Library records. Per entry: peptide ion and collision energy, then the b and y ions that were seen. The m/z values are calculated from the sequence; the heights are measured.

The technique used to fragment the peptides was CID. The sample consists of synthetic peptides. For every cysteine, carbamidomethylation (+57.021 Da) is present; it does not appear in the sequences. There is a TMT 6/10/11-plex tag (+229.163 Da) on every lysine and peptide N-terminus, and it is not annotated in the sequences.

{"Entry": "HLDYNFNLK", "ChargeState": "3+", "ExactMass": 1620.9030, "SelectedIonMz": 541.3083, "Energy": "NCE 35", "mz": [245.184, 298.174, 302.205, 367.229, 375.739, 376.276, 379.705, 432.761, 436.727, 480.313, 489.360, 510.261, 514.292, 567.282, 595.340, 603.403, 623.825, 750.471, 758.403, 864.514, 872.446, 1019.515], "intensity": [12, 24, 37, 85, 37, 1000, 98, 37, 878, 24, 549, 732, 61, 634, 110, 561, 988, 98, 85, 12, 159, 49], "annotation": ["y2++", "b3++", "y3++", "b1", "y4++", "y1", "b4++", "y5++", "b5++", "b2", "y2", "b6++", "y6++", "b7++", "b3", "y3", "b8++", "y4", "b4", "y5", "b5", "b6"]}

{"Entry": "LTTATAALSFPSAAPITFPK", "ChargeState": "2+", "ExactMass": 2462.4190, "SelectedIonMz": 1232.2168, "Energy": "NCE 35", "mz": [376.276, 444.302, 473.328, 545.350, 616.387, 620.397, 717.434, 721.445, 788.472, 834.529, 859.509, 931.581, 972.593, 1002.619, 1059.625, 1061.093, 1073.656, 1160.688, 1206.693, 1257.740, 1303.746, 1390.778, 1404.809, 1461.815, 1491.841, 1532.852, 1604.925, 1675.962, 1742.989, 1746.999, 1844.037, 1848.047, 1919.084, 1991.105], "intensity": [34, 34, 584, 67, 124, 146, 191, 236, 326, 11, 730, 674, 809, 247, 494, 157, 67, 101, 112, 1000, 11, 45, 315, 101, 416, 292, 169, 112, 67, 56, 34, 56, 22, 79], "annotation": ["y1", "b2", "y2", "b3", "b4", "y3", "b5", "y4", "b6", "y5", "b7", "y6", "b8", "y7", "b9", "y19++", "y8", "y9", "b10", "y10", "b11", "b12", "y11", "b13", "y12", "b14", "y13", "y14", "b16", "y15", "b17", "y16", "y17", "b18"]}

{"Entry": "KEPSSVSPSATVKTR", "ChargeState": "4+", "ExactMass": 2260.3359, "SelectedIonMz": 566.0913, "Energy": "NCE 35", "mz": [358.739, 543.832, 558.979, 587.428, 714.909, 716.471, 724.917, 765.432, 773.444, 837.965, 1088.662, 1175.695], "intensity": [1000, 192, 77, 423, 77, 77, 77, 38, 654, 77, 77, 38], "annotation": ["b2++", "b6++", "y14+++", "b1", "b10++", "b2", "y12++", "b11++", "y13++", "y14++", "y8", "y9"]}

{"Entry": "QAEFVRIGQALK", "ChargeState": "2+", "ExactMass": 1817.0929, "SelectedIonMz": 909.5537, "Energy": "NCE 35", "mz": [358.229, 376.276, 429.266, 489.360, 507.835, 558.308, 560.397, 629.859, 630.903, 665.377, 688.456, 705.377, 721.919, 730.943, 745.477, 804.445, 858.561, 960.546, 1014.662, 1073.630, 1113.731, 1130.652, 1258.711, 1260.799, 1329.748, 1389.842, 1442.832, 1460.879], "intensity": [615, 923, 308, 385, 77, 769, 385, 231, 846, 308, 308, 461, 769, 769, 769, 615, 615, 539, 692, 231, 308, 231, 231, 846, 308, 461, 1000, 923], "annotation": ["b1", "y1", "b2", "y2", "y7++", "b3", "y3", "b9++", "y9++", "b10++", "y4", "b4", "b11++", "y11++", "y5", "b5", "y6", "b6", "y7", "b7", "y8", "b8", "b9", "y9", "b10", "y10", "b11", "y11"]}

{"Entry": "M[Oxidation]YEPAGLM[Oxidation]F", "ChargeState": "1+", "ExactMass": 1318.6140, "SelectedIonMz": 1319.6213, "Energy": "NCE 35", "mz": [377.206, 540.269, 651.317, 669.312, 766.364, 780.360, 837.401, 894.423, 943.423, 1007.507, 1154.542], "intensity": [20, 90, 520, 1000, 40, 30, 330, 200, 650, 850, 470], "annotation": ["b1", "b2", "y6", "b3", "b4", "y7", "b5", "b6", "y8", "b7", "b8"]}

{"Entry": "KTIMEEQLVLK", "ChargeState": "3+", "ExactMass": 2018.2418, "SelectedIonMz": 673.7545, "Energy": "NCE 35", "mz": [344.742, 376.276, 401.284, 466.804, 489.360, 531.325, 544.332, 587.428, 588.428, 595.846, 659.876, 701.512, 716.918, 765.952, 801.560, 822.494, 829.571, 932.600, 958.613, 1061.643, 1087.656, 1190.686, 1218.697, 1318.744], "intensity": [40, 290, 90, 70, 540, 210, 10, 50, 460, 360, 940, 210, 1000, 750, 20, 140, 80, 480, 60, 20, 20, 70, 30, 10], "annotation": ["b2++", "y1", "b3++", "b4++", "y2", "b5++", "y7++", "b1", "y3", "b6++", "b7++", "y4", "y10++", "b9++", "b3", "b10++", "y5", "b4", "y6", "b5", "y7", "b6", "y8", "b7"]}